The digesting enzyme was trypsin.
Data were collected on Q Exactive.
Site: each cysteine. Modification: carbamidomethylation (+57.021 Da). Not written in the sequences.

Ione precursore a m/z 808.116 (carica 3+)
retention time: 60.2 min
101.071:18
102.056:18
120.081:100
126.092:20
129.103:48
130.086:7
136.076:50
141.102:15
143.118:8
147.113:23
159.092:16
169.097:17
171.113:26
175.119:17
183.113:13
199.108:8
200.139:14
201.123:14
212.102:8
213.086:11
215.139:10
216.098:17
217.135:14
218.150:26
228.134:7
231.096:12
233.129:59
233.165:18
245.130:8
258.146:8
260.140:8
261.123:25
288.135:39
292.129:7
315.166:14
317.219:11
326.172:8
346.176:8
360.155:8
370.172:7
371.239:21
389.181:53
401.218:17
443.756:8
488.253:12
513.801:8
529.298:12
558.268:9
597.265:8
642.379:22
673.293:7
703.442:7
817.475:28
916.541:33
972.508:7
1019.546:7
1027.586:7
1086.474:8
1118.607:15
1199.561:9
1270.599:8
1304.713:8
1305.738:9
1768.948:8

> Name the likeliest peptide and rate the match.
  GKETIIFTEVPYQVNTTALVAK (0.99)

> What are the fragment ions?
{"imm. Q": 101.071, "imm. E": 102.056, "imm. F": 120.081, "y1-H2O+": 129.103, "y1-NH3+": 130.086, "imm. Y": 136.076, "y1+": 147.113, "b2-NH3+": 169.097, "y2-H2O+": 200.139, "y2-NH3+": 201.123, "y2+": 218.150, "b3+": 315.166, "y3+": 317.219, "internal EVP": 326.172, "internal PYQ": 389.181, "internal VPYQ": 488.253, "y10-H2O++": 513.801, "b5+": 529.298, "b6+": 642.379, "y7+": 703.442, "y8+": 817.475, "y9+": 916.541, "b9+": 1019.546, "y10-NH3+": 1027.586, "b10+": 1118.607, "y12+": 1304.713}
Apparently also in the isolation window: TPFAIINADDYYGR, 2+, precursor 808.39. Ions: y1+ 175.119, b2+ 199.108, b3+ 346.176, y4+ 558.268, y5+ 673.293, y10+ 1199.561, y11+ 1270.599